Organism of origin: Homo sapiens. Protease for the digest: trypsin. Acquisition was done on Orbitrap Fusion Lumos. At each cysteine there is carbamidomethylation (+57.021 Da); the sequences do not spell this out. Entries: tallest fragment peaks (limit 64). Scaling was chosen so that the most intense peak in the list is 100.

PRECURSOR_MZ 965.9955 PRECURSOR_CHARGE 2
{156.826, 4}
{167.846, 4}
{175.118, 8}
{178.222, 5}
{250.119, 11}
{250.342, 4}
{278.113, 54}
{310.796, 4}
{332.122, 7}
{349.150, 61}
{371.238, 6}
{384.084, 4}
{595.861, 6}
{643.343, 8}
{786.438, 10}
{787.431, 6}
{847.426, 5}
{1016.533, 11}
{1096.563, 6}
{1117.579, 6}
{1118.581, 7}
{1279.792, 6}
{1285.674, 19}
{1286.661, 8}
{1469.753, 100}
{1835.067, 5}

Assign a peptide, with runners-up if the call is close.
- NYALPSPATTEGGSLTPVR | 99%

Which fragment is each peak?
175.118: y1+
371.238: y3+
786.438: y8+
1016.533: y10+
1117.579: y11+
1285.674: y13+
643.343: y13++
1469.753: y15+
278.113: b2+
349.150: b3+
332.122: b3-NH3+
250.119: a2+
1118.581: y11+ M+1

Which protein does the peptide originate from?
Regulatory-associated protein of mTOR (RPTOR, Q8N122), residues 691 to 709.

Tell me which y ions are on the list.
y1, y3, y8, y10, y11, y13 and y15.

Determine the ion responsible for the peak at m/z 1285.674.
That peak, m/z 1285.674, is y13+: the last 13 residues (PATTEGGSLTPVR), charge 1+.

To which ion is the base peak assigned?
m/z 1469.753 represents y15+, namely the last 15 residues (PSPATTEGGSLTPVR), charge 1+.